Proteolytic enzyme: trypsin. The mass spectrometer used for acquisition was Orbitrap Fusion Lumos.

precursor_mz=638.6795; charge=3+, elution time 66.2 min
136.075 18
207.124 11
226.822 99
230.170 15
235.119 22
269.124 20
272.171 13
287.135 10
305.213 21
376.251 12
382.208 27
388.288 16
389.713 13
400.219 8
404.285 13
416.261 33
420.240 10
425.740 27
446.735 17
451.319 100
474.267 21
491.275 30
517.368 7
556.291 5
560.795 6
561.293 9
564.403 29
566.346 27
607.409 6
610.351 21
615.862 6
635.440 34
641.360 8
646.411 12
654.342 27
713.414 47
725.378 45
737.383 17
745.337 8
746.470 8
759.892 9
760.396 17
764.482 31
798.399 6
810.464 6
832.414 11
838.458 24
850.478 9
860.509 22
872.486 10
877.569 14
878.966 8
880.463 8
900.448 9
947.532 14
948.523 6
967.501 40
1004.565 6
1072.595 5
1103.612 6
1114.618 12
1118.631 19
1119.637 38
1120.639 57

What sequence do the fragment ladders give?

The precursor is at m/z 638.6795, its charge is 3+, and its neutral mass is 1913.017 Da.

Starting from water plus a proton (19.018), the y series reads from the C-terminus:
y1 451.319: +432.301 = K(+304.21)
y2 566.346: +115.027 = D
y3 713.414: +147.068 = F
y4 850.478: +137.064 = H
y5 947.532: +97.054 = P
The last y ion falls 966.49 short of MH+, which corresponds to an unassigned stretch

b series (read from the N-terminus; start 1.007, a proton):
b1 376.251: +375.244 = A with the terminal +304.21
b3 654.342: +278.091 = a gap that fits D + Y, or F + M, or M + M(+15.99) (order open)
b4 725.378: +71.036 = A
b5 838.458: +113.080 = L/I
b6 967.501: +129.043 = E

Together the steps give [TMTpro]-A[278.091]ALEPHFDK[TMTpro], with each open stretch written as its mass. L = Leu or Ile.

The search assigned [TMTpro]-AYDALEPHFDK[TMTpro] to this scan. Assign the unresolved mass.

278.091 Da is YD, whose residues add up to 278.090.
The whole peptide comes to 1913.018 Da, against 1913.017 measured.

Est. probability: 0.98
Fragment annotation: Imm-Y 136.075, cleaved tag 305.213, b_1 376.251, y_4²⁺ 425.740, y_1 451.319, y_5²⁺ 474.267, y_2 566.346, b_3 654.342, y_3 713.414, b_4 725.378, a_5 810.464, b_5 838.458, y_4 850.478, y_5 947.532, b_6 967.501